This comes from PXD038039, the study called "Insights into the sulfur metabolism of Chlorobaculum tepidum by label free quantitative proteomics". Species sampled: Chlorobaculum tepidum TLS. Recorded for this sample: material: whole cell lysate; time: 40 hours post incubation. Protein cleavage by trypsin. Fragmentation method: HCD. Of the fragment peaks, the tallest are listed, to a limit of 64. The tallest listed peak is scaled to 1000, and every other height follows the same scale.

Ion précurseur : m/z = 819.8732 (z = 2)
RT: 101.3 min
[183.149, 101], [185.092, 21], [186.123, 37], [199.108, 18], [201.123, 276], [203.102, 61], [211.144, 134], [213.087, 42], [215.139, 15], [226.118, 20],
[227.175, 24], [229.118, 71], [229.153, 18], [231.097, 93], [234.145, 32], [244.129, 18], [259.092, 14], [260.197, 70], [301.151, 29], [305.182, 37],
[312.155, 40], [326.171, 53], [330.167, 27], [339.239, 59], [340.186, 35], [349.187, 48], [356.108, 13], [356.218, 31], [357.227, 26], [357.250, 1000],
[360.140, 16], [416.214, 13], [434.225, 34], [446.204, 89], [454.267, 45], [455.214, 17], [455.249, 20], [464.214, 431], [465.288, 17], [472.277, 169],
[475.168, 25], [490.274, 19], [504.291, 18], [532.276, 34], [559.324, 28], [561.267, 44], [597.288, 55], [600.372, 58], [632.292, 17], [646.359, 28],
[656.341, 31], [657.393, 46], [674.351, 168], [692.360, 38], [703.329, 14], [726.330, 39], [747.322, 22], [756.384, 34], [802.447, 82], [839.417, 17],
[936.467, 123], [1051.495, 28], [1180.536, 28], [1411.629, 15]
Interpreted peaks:
234.145: y2
305.182: y3
434.225: y4
597.288: y5
726.330: y6
839.417: y7
936.467: y8
1051.495: y9
1180.536: y10
229.118: b2
330.167: b3
416.214: y4-H2O
312.155: b3-H2O
201.123: a2
Matches:
1) DITEEDPLEYEASK (0.99)
Mods: none
Precursor mass error: +0.6 ppm
Explained intensity: 19%
Protein: Succinate--CoA ligase [ADP-forming] subunit beta (sucC, Q8KFE7)
Location: 238-251
Measured neutral mass: 1637.732 Da
Order not fixed by the main ion series: D1-I2, S13-K14